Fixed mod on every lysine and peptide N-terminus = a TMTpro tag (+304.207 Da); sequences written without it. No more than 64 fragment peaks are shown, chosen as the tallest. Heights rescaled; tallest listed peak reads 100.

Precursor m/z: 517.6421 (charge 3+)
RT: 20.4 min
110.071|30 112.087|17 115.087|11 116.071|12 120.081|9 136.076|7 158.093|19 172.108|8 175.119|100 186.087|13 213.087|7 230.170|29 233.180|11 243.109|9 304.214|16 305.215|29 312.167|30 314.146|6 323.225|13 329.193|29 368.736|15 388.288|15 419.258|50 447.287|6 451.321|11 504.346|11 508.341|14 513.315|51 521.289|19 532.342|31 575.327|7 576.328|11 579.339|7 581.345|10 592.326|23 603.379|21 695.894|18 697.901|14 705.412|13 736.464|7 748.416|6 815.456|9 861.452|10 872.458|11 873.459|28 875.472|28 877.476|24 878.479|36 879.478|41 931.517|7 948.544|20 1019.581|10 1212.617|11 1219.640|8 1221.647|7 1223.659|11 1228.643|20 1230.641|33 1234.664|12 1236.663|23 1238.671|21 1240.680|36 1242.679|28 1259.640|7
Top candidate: NLAPDEKR, probability 99%
Modifications: only the fixed ones | Elemental formula: C55[13C]14H117N15[15N]4O20 | Backbone bonds with an ion: 6 of 7 | Source protein: Luc7-like protein 3 (LUC7L3, O95232) | Species: Homo sapiens | Measured neutral mass: 1549.904 Da
Peak annotations: 175.119 -> y1, 304.214 -> y2^2, 736.464 -> y3, 368.736 -> y3^2, 948.544 -> y5, 1019.581 -> y6, 419.258 -> b1, 532.342 -> b2, 603.379 -> b3, 815.456 -> b5, 158.093 -> y1-NH3, 931.517 -> y5-NH3, 504.346 -> a2, 112.087 -> imm. R-NH3, 305.215 -> intact tag

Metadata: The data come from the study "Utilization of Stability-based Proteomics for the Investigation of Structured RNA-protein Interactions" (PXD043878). In terms of species, the sample is from Homo sapiens. Recorded for this sample: strain: LNCaP; material: nuclear lysate. Proteolysis: trypsin. Acquisition details: instrument Orbitrap Exploris 480, fragmentation HCD.